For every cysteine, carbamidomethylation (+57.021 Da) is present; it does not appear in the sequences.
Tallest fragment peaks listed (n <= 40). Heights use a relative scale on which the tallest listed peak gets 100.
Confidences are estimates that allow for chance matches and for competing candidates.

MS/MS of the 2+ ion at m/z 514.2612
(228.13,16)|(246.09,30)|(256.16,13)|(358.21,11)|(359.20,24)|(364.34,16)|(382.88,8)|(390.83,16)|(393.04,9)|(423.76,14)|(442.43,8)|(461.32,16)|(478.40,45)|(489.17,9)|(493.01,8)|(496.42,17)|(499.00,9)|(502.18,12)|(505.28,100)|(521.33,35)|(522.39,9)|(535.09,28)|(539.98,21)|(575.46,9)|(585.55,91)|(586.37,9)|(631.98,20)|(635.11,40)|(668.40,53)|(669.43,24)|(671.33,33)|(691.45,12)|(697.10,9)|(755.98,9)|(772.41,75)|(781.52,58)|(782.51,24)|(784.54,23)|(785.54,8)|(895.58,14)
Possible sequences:
* MNLFYNPK isolated at M+1 (85%)
PTMs: none; Elemental formula: C48H71N11O12S; Calculated mass: 1025.5004 Da; Precursor neutral mass: 1026.508 Da (M+1 peak)
Explained peaks:
(228.13,16) (b2-H2O)|(246.09,30) (b2)|(256.16,13) (unknown)|(358.21,11) (y3)|(359.20,24) (b3)|(364.34,16) (unknown)|(382.88,8) (unknown)|(390.83,16) (unknown)|(393.04,9) (unknown)|(423.76,14) (unknown)|(442.43,8) (unknown)|(461.32,16) (unknown)|(478.40,45) (unknown)|(489.17,9) (unknown)|(493.01,8) (unknown)|(496.42,17) (unknown)|(499.00,9) (unknown)|(502.18,12) (unknown)|(505.28,100) (unknown)|(521.33,35) (y4)|(522.39,9) (y4 M+1)|(535.09,28) (unknown)|(539.98,21) (unknown)|(575.46,9) (unknown)|(585.55,91) (unknown)|(586.37,9) (unknown)|(631.98,20) (unknown)|(635.11,40) (unknown)|(668.40,53) (y5)|(669.43,24) (unknown)|(671.33,33) (unknown)|(691.45,12) (unknown)|(697.10,9) (unknown)|(755.98,9) (unknown)|(772.41,75) (unknown)|(781.52,58) (y6)|(782.51,24) (y6 M+1)|(784.54,23) (unknown)|(785.54,8) (unknown)|(895.58,14) (y7)

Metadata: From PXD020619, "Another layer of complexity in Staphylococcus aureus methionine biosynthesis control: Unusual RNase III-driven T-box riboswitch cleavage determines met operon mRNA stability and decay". Material from Staphylococcus aureus subsp. aureus str. Newman was analysed. Sample conditions: strain: Newman; material: cells; medium: chemically defined medium without methionine; treatment: methionine addition after methionine deprivation; dose: 10 mM methionine; time: 60 min after methionine addition; method: Orbitrap Elite, label-free. Protease used: trypsin. Note that fragmentation was by CID. Expect fragment mass errors of up to 0.5 m/z.